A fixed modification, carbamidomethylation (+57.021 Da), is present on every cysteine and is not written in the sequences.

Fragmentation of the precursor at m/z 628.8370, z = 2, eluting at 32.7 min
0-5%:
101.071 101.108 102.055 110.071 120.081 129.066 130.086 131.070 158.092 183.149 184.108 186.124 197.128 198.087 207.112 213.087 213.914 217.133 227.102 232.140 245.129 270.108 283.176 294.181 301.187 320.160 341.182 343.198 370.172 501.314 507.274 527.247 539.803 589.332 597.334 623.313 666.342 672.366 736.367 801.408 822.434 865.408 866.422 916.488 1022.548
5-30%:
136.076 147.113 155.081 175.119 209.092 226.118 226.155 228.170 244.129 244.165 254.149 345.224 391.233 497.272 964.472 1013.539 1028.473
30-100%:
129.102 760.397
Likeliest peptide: KDPGVPNSAPFK [0.99]
Modified residues: none; Precursor mass error: +2.7 ppm; Share of listed intensity explained: 57%; Protein: Guanine nucleotide-binding protein-like 3 (Gnl3, Q8CI11); Position in protein: 46-57; Protein's organism: Mus musculus; Observed mass: 1255.659 Da
What each peak is: 147.11 = y1, 294.18 = y2, 391.23 = y3, 760.40 = y7, 916.49 = y9, 1013.54 = y10, 507.27 = y10 2+, 244.13 = b2, 341.18 = b3, 497.27 = b5, 129.10 = y1-H2O, 130.09 = y1-NH3, 226.12 = b2-H2O, 227.10 = b2-NH3, 101.11 = a1, 254.15 = internal PGV, 270.11 = internal DPG, 370.17 = internal PNSA, 120.08 = immonium F

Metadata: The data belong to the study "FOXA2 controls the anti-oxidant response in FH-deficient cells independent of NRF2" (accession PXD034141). The sample comes from Mus musculus. Recorded for this sample: strain: Fh1-/- clone 1 cell line; material: cells; genotype: Fh1 knockout; time: 48 hours culture; extract: RIME immunoprecipitation, on-bead tryptic digest. Protease used: trypsin. Instrument: Q Exactive HF, HCD.